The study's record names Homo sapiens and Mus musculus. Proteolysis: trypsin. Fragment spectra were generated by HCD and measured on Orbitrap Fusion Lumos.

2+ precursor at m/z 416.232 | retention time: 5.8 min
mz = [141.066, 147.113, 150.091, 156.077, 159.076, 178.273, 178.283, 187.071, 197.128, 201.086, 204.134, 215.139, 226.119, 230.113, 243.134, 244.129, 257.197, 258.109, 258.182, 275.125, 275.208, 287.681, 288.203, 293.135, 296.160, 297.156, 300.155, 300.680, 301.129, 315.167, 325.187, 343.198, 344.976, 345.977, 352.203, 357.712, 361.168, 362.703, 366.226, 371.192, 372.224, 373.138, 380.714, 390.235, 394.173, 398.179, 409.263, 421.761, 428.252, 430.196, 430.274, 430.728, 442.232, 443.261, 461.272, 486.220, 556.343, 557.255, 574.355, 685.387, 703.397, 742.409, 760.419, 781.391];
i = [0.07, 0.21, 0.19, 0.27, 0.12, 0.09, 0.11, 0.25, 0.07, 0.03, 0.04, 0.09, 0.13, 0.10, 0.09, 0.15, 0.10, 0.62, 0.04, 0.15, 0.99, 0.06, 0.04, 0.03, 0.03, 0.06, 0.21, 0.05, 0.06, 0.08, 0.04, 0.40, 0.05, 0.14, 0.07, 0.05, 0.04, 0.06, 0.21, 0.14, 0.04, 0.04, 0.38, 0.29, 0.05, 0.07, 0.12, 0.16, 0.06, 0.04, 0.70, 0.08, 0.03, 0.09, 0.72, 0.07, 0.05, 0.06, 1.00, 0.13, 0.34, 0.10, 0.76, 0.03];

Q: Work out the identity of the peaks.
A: {"147.113": "y1 +K", "275.208": "y2 +K", "390.235": "y3 +D", "461.272": "y4 +A", "574.355": "y5 +L", "287.681": "y5²⁺", "703.397": "y6 +E", "352.203": "y6²⁺", "760.419": "y7 +G", "380.714": "y7²⁺", "258.109": "b3 +AGE", "371.192": "b4 +L", "442.232": "b5 +A", "557.255": "b6 +D", "257.197": "y2-H2O", "258.182": "y2-NH3", "372.224": "y3-H2O", "443.261": "y4-H2O", "556.343": "y5-H2O", "685.387": "y6-H2O", "343.198": "y6-H2O²⁺", "742.409": "y7-H2O", "230.113": "a3", "159.076": "internal GE-CO", "187.071": "internal GE", "215.139": "internal EL-CO", "243.134": "internal EL", "244.129": "internal DK", "300.155": "internal GEL", "315.167": "internal ADK", "428.252": "internal LADK"}

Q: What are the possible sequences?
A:
1. AGELADKK - 0.99

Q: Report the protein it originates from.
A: Probable ATP-dependent RNA helicase DDX23 (DDX23, Q9BUQ8, Homo sapiens), residues 2 to 9 (shared; other genes: 1).